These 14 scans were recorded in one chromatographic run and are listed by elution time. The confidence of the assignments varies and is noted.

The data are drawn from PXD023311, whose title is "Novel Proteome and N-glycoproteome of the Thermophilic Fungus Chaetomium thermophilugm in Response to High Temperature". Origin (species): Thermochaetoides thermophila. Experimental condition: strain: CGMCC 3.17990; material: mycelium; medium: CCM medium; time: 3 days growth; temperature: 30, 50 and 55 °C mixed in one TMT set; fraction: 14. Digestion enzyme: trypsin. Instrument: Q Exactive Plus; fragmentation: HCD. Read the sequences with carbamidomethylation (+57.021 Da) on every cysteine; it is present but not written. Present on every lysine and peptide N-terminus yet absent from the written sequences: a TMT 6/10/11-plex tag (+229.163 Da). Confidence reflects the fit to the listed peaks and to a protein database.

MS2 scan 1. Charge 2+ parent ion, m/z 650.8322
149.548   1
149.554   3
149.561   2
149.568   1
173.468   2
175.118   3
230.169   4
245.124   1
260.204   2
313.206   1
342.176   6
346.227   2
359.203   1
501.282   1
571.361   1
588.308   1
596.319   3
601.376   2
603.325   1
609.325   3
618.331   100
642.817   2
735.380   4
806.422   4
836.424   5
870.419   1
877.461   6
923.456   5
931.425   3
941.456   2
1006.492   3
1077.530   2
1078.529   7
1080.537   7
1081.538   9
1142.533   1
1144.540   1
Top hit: M(+15.99)STFSAAPSR isolated at M+1, 0.99
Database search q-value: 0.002; Order taken from the database: P8-S9
Annotated peaks:
- 175.118: y1
- 230.169: whole tag
- 245.124: y2-17
- 342.176: y3-17
- 359.203: y3
- 501.282: y5
- 588.308: y6
- 618.331: parent-64(2+)
- 735.380: y7
- 806.422: b6-64
- 836.424: y8
- 870.419: b6
- 877.461: b7-64
- 923.456: y9
- 941.456: b7

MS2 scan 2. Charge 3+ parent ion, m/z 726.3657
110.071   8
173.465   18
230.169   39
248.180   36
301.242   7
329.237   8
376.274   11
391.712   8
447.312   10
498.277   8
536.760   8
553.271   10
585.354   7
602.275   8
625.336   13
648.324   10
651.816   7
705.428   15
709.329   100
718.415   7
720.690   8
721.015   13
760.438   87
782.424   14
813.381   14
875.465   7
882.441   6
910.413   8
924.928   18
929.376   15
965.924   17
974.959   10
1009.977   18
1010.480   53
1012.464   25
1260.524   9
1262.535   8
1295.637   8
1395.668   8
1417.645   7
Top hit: no reliable match

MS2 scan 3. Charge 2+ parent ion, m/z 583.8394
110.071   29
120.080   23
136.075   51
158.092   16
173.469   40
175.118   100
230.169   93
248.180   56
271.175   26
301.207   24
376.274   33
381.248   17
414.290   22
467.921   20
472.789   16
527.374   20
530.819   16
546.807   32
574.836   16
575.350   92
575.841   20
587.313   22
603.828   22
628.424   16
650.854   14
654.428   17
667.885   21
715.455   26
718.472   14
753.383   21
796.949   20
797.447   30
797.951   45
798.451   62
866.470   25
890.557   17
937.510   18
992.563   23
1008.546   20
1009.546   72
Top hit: AILTSYNR, 0.99
Error: -1.3 ppm; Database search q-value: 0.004; Order taken from the database: Y6-N7
Annotated peaks:
- 136.075: imm(Y)
- 158.092: y1-17
- 175.118: y1
- 230.169: whole tag
- 301.207: b1
- 414.290: b2
- 527.374: b3
- 574.836: parent-18(2+)
- 628.424: b4
- 715.455: b5
- 753.383: y6
- 866.470: y7
- 992.563: b7

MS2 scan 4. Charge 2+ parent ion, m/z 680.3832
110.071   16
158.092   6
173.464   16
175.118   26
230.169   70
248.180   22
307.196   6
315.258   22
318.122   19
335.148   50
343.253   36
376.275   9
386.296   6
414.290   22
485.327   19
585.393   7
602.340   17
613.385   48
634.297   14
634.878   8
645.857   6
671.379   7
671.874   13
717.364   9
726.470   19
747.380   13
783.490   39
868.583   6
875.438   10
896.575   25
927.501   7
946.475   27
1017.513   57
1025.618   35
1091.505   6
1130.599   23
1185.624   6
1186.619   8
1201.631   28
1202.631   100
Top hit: LAAQLGLECR, 0.99
Error: -1.8 ppm; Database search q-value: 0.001; Order taken from the database: none
Annotated peaks:
- 158.092: y1-17
- 175.118: y1
- 230.169: whole tag
- 315.258: a1
- 318.122: y2-17
- 335.148: y2
- 343.253: b1
- 386.296: a2
- 414.290: b2
- 485.327: b3
- 585.393: a4
- 613.385: b4
- 634.297: y5
- 671.379: parent-18(2+)
- 671.874: parent-17(2+)
- 726.470: b5
- 747.380: y6
- 783.490: b6
- 868.583: a7
- 875.438: y7
- 896.575: b7
- 946.475: y8
- 1017.513: y9
- 1025.618: b8

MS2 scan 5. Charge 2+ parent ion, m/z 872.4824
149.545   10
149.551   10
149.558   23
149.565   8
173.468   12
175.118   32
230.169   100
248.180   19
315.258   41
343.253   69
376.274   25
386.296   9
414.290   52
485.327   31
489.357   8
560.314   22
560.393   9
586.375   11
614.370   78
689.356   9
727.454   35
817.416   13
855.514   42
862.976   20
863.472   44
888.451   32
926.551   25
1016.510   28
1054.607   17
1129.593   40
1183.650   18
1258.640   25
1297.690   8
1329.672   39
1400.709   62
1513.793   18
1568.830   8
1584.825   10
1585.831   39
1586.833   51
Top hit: LAAELQAQENSLAR isolated at M+1, 0.99
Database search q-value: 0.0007; Order taken from the database: S11-A13
Annotated peaks:
- 175.118: y1
- 230.169: whole tag
- 315.258: a1
- 343.253: b1
- 386.296: a2
- 414.290: b2
- 485.327: b3
- 560.314: y5
- 586.375: a4
- 614.370: b4
- 689.356: y6
- 727.454: b5
- 817.416: y7
- 855.514: b6
- 862.976: parent-18(2+)
- 863.472: parent-17(2+)
- 888.451: y8
- 926.551: b7
- 1016.510: y9
- 1054.607: b8
- 1129.593: y10
- 1183.650: b9
- 1258.640: y11
- 1297.690: b10
- 1329.672: y12
- 1400.709: y13

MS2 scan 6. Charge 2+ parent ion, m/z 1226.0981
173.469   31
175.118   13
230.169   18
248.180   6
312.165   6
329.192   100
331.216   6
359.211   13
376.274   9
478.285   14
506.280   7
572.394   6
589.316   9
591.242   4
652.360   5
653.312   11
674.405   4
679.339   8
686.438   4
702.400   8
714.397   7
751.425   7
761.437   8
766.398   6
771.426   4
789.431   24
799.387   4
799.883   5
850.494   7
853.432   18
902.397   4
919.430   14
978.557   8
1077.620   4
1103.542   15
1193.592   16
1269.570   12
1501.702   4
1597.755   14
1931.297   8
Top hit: EFM(+15.99)LSPPQGDALPAGSYDPGR isolated at M+1, 0.90
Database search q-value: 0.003; Order taken from the database: P6-D10, A11-L12, P13-D18, P19-G20
Annotated peaks:
- 175.118: y1
- 230.169: whole tag
- 312.165: y3-17
- 329.192: y3
- 331.216: a1
- 359.211: b1
- 478.285: a2
- 506.280: b2
- 589.316: b3-64
- 591.242: int. PAGSYD
- 653.312: b3
- 702.400: b4-64
- 766.398: b4
- 789.431: b5-64
- 799.387: y16(2+)
- 799.883: y16(2+) isotope
- 853.432: b5
- 902.397: y9-17
- 919.430: y9
- 1103.542: y11
- 1193.592: parent-64(2+)
- 1597.755: y16

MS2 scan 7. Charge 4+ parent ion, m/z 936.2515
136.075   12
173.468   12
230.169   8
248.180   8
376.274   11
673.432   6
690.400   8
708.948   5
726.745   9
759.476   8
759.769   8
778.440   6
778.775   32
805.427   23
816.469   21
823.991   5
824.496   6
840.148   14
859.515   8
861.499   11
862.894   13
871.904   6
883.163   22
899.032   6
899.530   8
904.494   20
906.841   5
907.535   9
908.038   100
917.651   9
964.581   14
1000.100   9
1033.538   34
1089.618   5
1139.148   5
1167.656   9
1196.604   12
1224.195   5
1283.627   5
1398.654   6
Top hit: VDFVDVEYSDENTALPAETASQNVALKK isolated at M+1, 0.98
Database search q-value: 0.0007; Order taken from the database: V1-V4, E11-T13, S21-V24, A25-K27
Annotated peaks:
- 136.075: imm(Y)
- 230.169: whole tag
- 376.274: y1
- 673.432: y8(2+)
- 690.400: b4
- 708.948: y9(2+)
- 759.476: y10(2+)
- 805.427: b5
- 823.991: y11(2+)
- 824.496: y11(2+) isotope
- 859.515: y12(2+)
- 899.032: y13-18(2+)
- 899.530: y13-17(2+)
- 904.494: b6
- 908.038: y13(2+)
- 917.651: y4
- 964.581: y14(2+)
- 1000.100: y15(2+)
- 1033.538: b7
- 1196.604: b8
- 1283.627: b9
- 1398.654: b10

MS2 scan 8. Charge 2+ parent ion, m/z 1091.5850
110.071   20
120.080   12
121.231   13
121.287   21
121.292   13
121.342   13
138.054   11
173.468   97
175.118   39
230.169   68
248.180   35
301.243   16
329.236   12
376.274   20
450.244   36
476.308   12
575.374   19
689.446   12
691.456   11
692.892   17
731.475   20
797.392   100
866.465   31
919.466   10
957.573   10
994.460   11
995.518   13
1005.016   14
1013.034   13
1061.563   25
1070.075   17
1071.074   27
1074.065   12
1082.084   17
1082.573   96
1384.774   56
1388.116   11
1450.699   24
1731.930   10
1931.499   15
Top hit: VFVRPEQLADFAEFGAR isolated at M+1, 0.99
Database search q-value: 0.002; Order taken from the database: P5-E6, Q7-D10, F11-E13, F14-A16
Annotated peaks:
- 120.080: imm(F)
- 175.118: y1
- 230.169: whole tag
- 301.243: a1
- 329.236: b1
- 450.244: y4
- 476.308: b2
- 575.374: b3
- 692.892: b10(2+)
- 731.475: b4
- 797.392: y7
- 866.465: b13(2+)
- 957.573: b6
- 995.518: b16-17(2+)
- 1082.084: parent-18(2+)
- 1082.573: parent-17(2+)
- 1384.774: b10
- 1450.699: y13
- 1731.930: b13

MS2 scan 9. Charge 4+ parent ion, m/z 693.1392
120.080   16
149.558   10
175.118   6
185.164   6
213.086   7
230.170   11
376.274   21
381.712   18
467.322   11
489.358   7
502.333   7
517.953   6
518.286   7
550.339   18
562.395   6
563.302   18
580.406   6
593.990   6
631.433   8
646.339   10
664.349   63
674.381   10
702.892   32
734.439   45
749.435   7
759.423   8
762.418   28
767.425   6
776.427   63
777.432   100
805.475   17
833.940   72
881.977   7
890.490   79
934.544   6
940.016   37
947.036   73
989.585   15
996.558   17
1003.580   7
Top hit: LLTAIFTTRPISFSDIPDSSK isolated at M+2, 0.40
Annotated peaks:
- 120.080: imm(F)
- 230.170: whole tag
- 376.274: y1
- 381.712: y5(2+)
- 550.339: y3
- 762.418: y5
- 947.036: b15(2+)
- 1003.580: b16(2+)

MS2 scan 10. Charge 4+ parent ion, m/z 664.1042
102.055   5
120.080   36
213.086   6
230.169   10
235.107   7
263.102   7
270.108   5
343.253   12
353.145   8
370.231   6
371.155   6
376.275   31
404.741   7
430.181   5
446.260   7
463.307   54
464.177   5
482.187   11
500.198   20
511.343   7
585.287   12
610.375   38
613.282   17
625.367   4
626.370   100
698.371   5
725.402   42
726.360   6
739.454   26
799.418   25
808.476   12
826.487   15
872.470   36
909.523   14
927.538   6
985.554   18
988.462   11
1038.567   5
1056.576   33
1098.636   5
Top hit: LPADISTEPN(+0.98)GTEILFDFSK, 0.90
Error: -2.4 ppm; Order taken from the database: P2-A3, P9-E13
Annotated peaks:
- 102.055: imm(E)
- 120.080: imm(F)
- 213.086: int. PN(+0.98)
- 230.169: whole tag
- 235.107: int. FS
- 263.102: int. FD
- 270.108: int. PN(+0.98)G
- 343.253: b1
- 371.155: int. PN(+0.98)GT
- 376.275: y1
- 463.307: y2
- 500.198: int. PN(+0.98)GTE
- 511.343: b3
- 585.287: int. PADIST
- 610.375: y3
- 613.282: int. PN(+0.98)GTEI
- 626.370: b4
- 725.402: y4
- 739.454: b5
- 799.418: y12(2+)
- 808.476: b6-18
- 826.487: b6
- 872.470: y5
- 909.523: b7-18
- 927.538: b7
- 985.554: y6
- 1038.567: b8-18
- 1056.576: b8
- 1098.636: y7

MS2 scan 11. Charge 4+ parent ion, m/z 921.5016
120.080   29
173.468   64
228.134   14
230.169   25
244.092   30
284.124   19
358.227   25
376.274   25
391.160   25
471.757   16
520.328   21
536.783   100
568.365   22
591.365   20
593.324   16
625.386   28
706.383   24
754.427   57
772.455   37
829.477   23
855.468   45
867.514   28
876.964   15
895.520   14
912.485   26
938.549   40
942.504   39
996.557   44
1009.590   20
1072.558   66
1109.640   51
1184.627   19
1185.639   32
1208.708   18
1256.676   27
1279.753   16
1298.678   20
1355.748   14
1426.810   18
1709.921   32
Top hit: QPLGFGNELAVQFDQVPGEFAVLTNTGVHIVR isolated at M+1, 0.85
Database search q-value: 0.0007; Order taken from the database: P2-L3, N7-E8, Q12-V16, P17-E19, N25-R32
Annotated peaks:
- 120.080: imm(F)
- 228.134: int. VQ
- 230.169: whole tag
- 244.092: int. NE
- 284.124: int. PGE
- 358.227: b1
- 391.160: int. QFD
- 568.365: b3
- 625.386: b4
- 772.455: b5
- 829.477: b6
- 855.468: y16(2+)
- 895.520: y8
- 996.557: y9
- 1072.558: b8
- 1109.640: y10
- 1185.639: b9
- 1208.708: y11
- 1256.676: b10
- 1279.753: y12
- 1355.748: b11
- 1426.810: y13
- 1709.921: y16

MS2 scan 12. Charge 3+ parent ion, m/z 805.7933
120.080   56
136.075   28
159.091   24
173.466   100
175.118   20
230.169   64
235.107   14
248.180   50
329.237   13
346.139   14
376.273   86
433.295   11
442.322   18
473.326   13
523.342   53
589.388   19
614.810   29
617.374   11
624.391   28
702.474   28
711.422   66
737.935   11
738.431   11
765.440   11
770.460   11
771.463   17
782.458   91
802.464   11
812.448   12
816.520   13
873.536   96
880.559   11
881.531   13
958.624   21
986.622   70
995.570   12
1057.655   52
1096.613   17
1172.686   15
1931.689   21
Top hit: VLFIGGGIAN(+0.98)FTNVASTFK, 0.90
Error: -1.4 ppm; Order taken from the database: none
Annotated peaks:
- 120.080: imm(F)
- 230.169: whole tag
- 329.237: b1
- 376.273: y1
- 442.322: b2
- 523.342: y2
- 589.388: b3
- 624.391: y3
- 702.474: b4
- 711.422: y4
- 765.440: y5-17
- 782.458: y5
- 816.520: b6
- 873.536: b7
- 881.531: y6
- 958.624: a8
- 986.622: b8
- 995.570: y7
- 1057.655: b9
- 1096.613: y8
- 1172.686: b10

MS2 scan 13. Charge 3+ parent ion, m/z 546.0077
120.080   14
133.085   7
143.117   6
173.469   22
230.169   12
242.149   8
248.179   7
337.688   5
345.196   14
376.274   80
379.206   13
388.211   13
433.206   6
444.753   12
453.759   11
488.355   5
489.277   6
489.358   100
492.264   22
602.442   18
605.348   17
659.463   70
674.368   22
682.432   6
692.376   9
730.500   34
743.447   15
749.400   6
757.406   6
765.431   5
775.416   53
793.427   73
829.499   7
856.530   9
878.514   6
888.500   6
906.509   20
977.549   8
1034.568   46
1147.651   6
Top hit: N(+0.98)FISTLAGLLK, 0.99
Error: -0.0 ppm; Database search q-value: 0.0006; Order taken from the database: none
Annotated peaks:
- 120.080: imm(F)
- 230.169: whole tag
- 242.149: int. LAG
- 345.196: b1
- 376.274: y1
- 489.358: y2
- 492.264: b2
- 602.442: y3
- 605.348: b3
- 659.463: y4
- 674.368: b4-18
- 692.376: b4
- 730.500: y5
- 765.431: a5
- 775.416: b5-18
- 793.427: b5
- 878.514: a6
- 888.500: b6-18
- 906.509: b6
- 977.549: b7
- 1034.568: b8
- 1147.651: b9

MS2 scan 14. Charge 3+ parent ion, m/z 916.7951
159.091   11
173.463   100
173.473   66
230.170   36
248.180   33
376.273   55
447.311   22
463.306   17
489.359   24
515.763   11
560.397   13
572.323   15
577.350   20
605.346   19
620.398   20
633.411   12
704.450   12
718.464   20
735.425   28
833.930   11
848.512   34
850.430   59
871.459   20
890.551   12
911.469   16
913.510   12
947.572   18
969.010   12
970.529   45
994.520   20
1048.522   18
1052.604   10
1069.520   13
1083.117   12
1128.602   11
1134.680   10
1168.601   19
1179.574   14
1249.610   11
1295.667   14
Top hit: LFDMNPTMCIENGFLDMLK isolated at M+1, 0.98
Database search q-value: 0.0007; Order taken from the database: L1-D3, M4-N5, P6-T7, C9-I10, E11-N12, G13-F14
Annotated peaks:
- 230.170: whole tag
- 376.273: y1
- 489.359: y2
- 577.350: a3
- 605.346: b3
- 620.398: y3
- 735.425: y4
- 848.512: y5
- 850.430: b5
- 1048.522: b7
- 1052.604: y7
- 1179.574: b8
- 1295.667: y9